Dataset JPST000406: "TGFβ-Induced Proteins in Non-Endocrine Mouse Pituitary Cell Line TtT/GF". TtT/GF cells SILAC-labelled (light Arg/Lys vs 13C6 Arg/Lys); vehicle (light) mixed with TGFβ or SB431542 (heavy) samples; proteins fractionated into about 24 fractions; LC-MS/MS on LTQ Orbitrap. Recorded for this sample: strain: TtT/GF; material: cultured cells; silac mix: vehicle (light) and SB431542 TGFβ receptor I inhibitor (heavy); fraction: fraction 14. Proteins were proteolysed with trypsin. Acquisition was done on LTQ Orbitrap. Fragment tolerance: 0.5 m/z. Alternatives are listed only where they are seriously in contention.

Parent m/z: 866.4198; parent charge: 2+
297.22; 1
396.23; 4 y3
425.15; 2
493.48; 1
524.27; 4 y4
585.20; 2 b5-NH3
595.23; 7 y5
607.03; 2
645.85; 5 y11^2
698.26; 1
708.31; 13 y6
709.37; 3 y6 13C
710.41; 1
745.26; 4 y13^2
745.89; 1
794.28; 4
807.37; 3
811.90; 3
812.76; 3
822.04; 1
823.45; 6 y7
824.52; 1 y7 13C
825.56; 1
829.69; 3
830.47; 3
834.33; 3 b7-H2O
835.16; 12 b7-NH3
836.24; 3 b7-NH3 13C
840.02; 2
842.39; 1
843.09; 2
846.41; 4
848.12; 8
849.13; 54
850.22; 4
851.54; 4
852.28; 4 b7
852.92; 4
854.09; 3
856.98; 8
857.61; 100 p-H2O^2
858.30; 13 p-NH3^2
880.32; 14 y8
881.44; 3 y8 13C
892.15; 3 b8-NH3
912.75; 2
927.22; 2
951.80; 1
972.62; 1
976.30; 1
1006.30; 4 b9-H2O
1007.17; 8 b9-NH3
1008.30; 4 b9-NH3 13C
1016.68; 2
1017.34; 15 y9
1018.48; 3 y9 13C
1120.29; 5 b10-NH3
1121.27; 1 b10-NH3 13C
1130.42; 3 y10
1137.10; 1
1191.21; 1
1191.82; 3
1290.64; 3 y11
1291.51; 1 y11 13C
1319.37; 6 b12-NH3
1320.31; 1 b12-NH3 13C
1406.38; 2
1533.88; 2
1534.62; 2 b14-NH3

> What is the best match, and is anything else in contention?
QNAQC[+57.0215]LHGDIAQSQR[+6.0201]
Confidence in the match: secure, 99%
Alternatives: none

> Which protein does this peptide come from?
ATP-dependent RNA helicase DDX50 (Ddx50, Q99MJ9), residues 410 to 424.